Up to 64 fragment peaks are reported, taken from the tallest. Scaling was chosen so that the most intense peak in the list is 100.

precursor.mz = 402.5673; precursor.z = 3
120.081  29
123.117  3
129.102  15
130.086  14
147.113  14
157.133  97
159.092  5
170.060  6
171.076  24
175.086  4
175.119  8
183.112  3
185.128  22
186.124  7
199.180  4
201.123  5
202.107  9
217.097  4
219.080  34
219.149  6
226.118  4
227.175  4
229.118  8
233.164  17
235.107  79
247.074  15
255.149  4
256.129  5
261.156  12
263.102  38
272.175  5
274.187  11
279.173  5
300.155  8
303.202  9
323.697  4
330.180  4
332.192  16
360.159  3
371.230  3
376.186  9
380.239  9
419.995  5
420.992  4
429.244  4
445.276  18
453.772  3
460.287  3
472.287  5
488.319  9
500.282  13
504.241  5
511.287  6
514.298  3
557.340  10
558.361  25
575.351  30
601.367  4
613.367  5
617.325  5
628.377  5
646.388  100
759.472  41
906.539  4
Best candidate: ALDFIASK(+57.02)GVK
How sure: 75%
Ions assigned: 147.113 y(1), 303.202 y(3), 488.319 y(4), 575.351 y(5), 646.388 y(6), 323.697 y(6)^2, 759.472 y(7), 380.239 y(7)^2, 906.539 y(8), 453.772 y(8)^2, 511.287 y(9)^2, 185.128 b(2), 300.155 b(3), 129.102 y(1)-H2O, 130.086 y(1)-NH3, 557.340 y(5)-H2O, 279.173 y(5)-H2O^2, 628.377 y(6)-H2O, 371.230 y(7)-H2O^2, 157.133 a(2), 201.123 LD-CO internal, 229.118 LD internal, 235.107 DF-CO internal, 263.102 DF internal, 376.186 LDF internal, 429.244 SK(+57.02)GV internal, 120.081 imm F

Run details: The specimen is from Homo sapiens. The sample: material: laser-microdissected glomeruli from FFPE kidney allograft biopsy. Peptides were produced with trypsin as the protease. Note that the instrument was Orbitrap Fusion Lumos.